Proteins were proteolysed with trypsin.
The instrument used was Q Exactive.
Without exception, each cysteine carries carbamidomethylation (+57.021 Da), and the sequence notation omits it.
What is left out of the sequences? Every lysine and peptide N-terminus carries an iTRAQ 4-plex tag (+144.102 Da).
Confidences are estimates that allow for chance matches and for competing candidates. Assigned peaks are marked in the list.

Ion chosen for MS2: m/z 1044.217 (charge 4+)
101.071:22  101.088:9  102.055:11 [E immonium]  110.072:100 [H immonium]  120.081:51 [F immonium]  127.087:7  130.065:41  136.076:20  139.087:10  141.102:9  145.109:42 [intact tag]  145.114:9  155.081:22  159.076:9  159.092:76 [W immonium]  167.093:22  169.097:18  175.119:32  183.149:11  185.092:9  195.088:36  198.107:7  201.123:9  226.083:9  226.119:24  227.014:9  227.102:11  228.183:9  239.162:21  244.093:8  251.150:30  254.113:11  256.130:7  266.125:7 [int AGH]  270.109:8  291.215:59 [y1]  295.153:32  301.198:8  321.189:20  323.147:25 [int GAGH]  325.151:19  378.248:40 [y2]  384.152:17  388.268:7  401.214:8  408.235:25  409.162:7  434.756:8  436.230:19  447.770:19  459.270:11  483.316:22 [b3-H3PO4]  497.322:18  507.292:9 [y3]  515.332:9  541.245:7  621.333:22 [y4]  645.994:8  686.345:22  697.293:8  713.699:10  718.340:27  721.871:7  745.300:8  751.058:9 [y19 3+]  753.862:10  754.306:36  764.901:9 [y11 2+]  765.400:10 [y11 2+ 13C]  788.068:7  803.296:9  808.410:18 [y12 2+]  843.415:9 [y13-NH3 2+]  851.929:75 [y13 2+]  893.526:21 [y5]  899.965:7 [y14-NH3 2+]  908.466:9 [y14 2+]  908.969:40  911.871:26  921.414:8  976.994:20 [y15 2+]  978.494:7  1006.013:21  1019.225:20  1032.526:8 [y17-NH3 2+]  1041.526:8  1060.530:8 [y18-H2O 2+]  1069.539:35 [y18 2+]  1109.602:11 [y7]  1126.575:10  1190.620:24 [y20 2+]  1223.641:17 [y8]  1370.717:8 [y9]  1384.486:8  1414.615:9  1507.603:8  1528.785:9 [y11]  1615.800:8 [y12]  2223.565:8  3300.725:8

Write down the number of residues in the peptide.
A total of 32 residues.

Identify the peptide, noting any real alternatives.
RLS[+79.9663]ENNCS[+79.9663]LDDWEIGAGHLSSSAFNSEKNESK (prob. 0.95)